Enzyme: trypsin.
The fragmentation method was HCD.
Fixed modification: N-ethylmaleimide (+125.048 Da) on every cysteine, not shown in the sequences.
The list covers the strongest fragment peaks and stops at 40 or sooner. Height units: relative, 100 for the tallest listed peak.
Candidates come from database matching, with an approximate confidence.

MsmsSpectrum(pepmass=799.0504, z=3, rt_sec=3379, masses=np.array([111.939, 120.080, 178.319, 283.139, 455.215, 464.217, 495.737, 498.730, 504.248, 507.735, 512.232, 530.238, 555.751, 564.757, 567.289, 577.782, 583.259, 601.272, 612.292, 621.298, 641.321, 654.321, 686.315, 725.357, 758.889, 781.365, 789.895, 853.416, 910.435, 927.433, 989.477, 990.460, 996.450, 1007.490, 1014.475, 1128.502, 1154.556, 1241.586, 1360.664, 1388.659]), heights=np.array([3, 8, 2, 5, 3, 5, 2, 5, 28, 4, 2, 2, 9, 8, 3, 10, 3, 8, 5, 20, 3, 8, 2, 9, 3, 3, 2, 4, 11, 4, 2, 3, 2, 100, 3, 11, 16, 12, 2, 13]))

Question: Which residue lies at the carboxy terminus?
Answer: R, that is, arginine.

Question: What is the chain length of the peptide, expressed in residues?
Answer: 23 residues.

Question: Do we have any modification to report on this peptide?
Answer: The answer is no.

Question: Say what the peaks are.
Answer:
120.080  imm F
283.139  PGQ internal
455.215  b9-H2O^2
464.217  b9^2
495.737  y10-NH3^2
498.730  b10-H2O^2
504.248  y10^2
507.735  b10^2
530.238  b5
555.751  b11-H2O^2
564.757  b11^2
567.289  y5
577.782  y11^2
583.259  b6-H2O
601.272  b6
612.292  b12-H2O^2
621.298  b12^2
641.321  PTQSNL internal
654.321  y6
686.315  b13-NH3^2
725.357  y7
781.365  b8-H2O
853.416  y8
910.435  y9
927.433  b9
989.477  y10-H2O
990.460  y10-NH3
996.450  b10-H2O
1007.490  y10
1128.502  b11
1154.556  y11
1241.586  b12
1360.664  a13
1388.659  b13

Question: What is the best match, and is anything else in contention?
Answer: AFSHSAPTQSNLFPGQASSAFSR
Probability: 99%

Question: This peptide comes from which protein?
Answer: RNA polymerase II degradation factor 1 (Rt10032_c02g1048, A0A511K9K8, Rhodotorula toruloides), residues 562 to 584; the same sequence is also encoded elsewhere (other genes: 1).

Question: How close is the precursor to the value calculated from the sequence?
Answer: Error in ppm: -2.5 (calculated m/z 799.0524).

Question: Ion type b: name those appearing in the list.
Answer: b5, b6, b9, b10, b11, b12 and b13.

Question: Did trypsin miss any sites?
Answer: None.